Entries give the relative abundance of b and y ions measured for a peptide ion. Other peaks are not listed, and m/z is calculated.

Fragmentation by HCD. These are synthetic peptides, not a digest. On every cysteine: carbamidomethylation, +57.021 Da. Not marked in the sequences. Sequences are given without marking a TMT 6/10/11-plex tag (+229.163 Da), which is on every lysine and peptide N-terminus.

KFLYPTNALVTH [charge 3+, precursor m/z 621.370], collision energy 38
> 156.077	1000 [y(1)+]
> 257.124	390 [y(2)+]
> 294.218	60 [b(1)++]
> 356.193	70 [y(3)+]
> 367.752	120 [b(2)++]
> 424.294	290 [b(3)++]
> 469.277	20 [y(4)+]
> 505.826	480 [b(4)++]
> 554.352	30 [b(5)++]
> 587.428	60 [b(1)+]
> 604.876	160 [b(6)++]
> 661.897	520 [b(7)++]
> 697.416	360 [b(8)++]
> 734.497	40 [b(2)+]
> 753.958	40 [b(9)++]
> 847.581	70 [b(3)+]
> 1010.644	100 [b(4)+]

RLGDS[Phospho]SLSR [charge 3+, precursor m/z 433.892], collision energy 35
> 175.119	540 [y(1)+]
> 193.639	160 [b(1)++]
> 262.151	210 [y(2)+]
> 278.692	50 [b(3)++]
> 336.206	1000 [b(4)++]
> 375.235	190 [y(3)+]
> 386.271	20 [b(1)+]
> 462.267	320 [y(4)+]
> 556.377	30 [b(3)+]

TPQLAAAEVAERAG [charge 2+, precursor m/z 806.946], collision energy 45
> 147.076	60 [y(2)+]
> 303.178	630 [y(3)+]
> 331.218	1000 [b(1)+]
> 432.220	100 [y(4)+]
> 503.257	150 [y(5)+]
> 556.329	470 [b(3)+]
> 593.315	10 [y(12)++]
> 602.326	330 [y(6)+]
> 669.413	250 [b(4)+]
> 731.368	60 [y(7)+]
> 740.450	190 [b(5)+]
> 802.405	110 [y(8)+]
> 811.488	140 [b(6)+]
> 873.442	100 [y(9)+]
> 882.525	90 [b(7)+]
> 944.480	180 [y(10)+]
> 1011.567	90 [b(8)+]
> 1057.564	120 [y(11)+]
> 1110.636	20 [b(9)+]
> 1185.622	40 [y(12)+]
> 1282.675	260 [y(13)+]

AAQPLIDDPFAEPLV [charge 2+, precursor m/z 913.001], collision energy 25
> 231.170	90 [y(2)+]
> 301.207	10 [b(1)+]
> 328.223	1000 [y(3)+]
> 457.266	70 [y(4)+]
> 500.303	140 [b(3)+]
> 528.303	10 [y(5)+]
> 710.440	70 [b(5)+]
> 772.424	30 [y(7)+]
> 823.524	150 [b(6)+]
> 938.551	110 [b(7)+]
> 1053.578	350 [b(8)+]
> 1297.699	90 [b(10)+]
> 1368.736	110 [b(11)+]
> 1497.779	570 [b(12)+]